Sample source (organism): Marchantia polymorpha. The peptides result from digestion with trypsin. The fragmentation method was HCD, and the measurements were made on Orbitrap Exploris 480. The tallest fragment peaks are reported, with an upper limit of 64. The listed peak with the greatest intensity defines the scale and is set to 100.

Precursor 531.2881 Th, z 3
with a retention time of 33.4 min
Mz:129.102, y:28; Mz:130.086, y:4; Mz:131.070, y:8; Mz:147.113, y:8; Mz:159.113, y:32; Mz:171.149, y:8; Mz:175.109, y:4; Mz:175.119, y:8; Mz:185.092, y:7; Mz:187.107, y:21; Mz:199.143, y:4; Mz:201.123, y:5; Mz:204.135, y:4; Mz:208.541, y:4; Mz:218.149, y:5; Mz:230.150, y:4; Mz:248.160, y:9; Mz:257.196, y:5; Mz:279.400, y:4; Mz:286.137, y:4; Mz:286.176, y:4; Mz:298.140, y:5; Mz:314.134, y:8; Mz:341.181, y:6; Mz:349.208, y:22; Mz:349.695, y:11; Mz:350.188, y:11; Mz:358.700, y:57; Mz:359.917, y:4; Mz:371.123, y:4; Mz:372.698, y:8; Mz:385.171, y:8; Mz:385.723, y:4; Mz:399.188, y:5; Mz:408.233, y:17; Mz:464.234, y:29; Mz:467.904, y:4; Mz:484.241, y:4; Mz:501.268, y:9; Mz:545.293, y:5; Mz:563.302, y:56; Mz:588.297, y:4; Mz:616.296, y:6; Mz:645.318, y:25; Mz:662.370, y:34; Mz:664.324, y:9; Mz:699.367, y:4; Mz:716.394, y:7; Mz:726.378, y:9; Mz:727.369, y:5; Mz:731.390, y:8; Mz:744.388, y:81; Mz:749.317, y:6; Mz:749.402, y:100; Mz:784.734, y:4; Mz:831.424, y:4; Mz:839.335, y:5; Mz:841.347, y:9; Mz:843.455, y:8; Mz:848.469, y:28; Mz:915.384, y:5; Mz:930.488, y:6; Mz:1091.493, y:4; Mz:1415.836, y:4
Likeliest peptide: KKEDSGVVSVVDTTK - almost certain
Formula: C67H118N18O26 | Theoretical neutral mass: 1590.8465 Da | Precursor mass error: -2.5 ppm | Intensity explained: 70% | Bonds covered: 12 of 14 | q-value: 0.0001 | Precursor neutral mass: 1590.842 Da | Order not fixed by the main ion series: E3-D4
Assignments: 129.102: b2++, 130.086: y1-NH3, 147.113: y1, 159.113: internal VS-CO, 171.149: internal VV-CO, 175.109: y3++, 187.107: internal VS, 199.143: internal VV, 230.150: y2-H2O, 248.160: y2, 257.196: b2, 286.137: b5-NH3++, 286.176: internal VVS, 349.208: y3, 372.698: b7++, 464.234: y4, 484.241: b4-NH3, 501.268: b4, 545.293: y5-H2O, 563.302: y5, 588.297: b5, 645.318: b6, 662.370: y6, 716.394: a7, 726.378: b7-H2O, 731.390: y7-H2O, 744.388: b7, 749.402: y7, 843.455: b8, 848.469: y8, 930.488: b9